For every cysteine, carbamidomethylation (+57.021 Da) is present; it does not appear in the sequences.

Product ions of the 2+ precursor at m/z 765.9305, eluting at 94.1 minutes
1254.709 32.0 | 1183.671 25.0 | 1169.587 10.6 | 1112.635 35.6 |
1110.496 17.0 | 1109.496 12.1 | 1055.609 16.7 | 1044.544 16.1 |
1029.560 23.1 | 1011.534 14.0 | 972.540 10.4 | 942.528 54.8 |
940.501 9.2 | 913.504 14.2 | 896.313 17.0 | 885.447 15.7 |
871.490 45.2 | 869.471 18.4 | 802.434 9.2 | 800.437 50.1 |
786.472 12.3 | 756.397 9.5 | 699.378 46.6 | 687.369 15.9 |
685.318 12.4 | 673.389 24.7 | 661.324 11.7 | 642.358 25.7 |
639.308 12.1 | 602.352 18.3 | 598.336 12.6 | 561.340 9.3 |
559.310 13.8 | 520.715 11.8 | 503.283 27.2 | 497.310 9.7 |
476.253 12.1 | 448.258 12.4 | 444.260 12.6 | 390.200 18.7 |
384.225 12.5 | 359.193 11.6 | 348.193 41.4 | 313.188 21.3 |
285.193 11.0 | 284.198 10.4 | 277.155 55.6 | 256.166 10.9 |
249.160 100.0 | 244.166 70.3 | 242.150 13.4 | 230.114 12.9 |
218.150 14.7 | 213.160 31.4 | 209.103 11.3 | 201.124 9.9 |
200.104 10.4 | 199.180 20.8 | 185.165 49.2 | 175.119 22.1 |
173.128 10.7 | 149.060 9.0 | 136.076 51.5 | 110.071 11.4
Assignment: YLAAGLAALQTVDPK (secure)
Formula: C70H115N17O21; Bonds covered: 10 of 14; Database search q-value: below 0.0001; Protein: Conserved protein (Rv3256c, O05899); Taxon: Mycobacterium tuberculosis; Order not fixed by the main ion series: Y1-L2, A8-L9, T11-V12, P14-K15
Annotation: 249.160 a2, 244.166 y2, 277.155 b2, 942.528 y9, 136.076 Imm-Y, 871.490 y8, 348.193 b3, 1112.635 y11, 1254.709 y13, 642.358 b7-H2O, 1183.671 y12, 313.188 int(ALQ), 1055.609 y10, 687.369 y6, 559.310 y5, 242.150 int(LQ), 230.114 int(QT), 384.225 int(AALQ), 448.258 a5, 476.253 b5, 359.193 y3, 256.166 int(LAA), 173.128 int(TV-CO), 200.104 int(AAG), 201.124 int(TV)

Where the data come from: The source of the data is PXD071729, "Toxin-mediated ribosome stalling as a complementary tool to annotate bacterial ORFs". Origin (species): Mycobacterium tuberculosis H37Rv. enzyme=trypsin. Instrument used: Orbitrap Eclipse.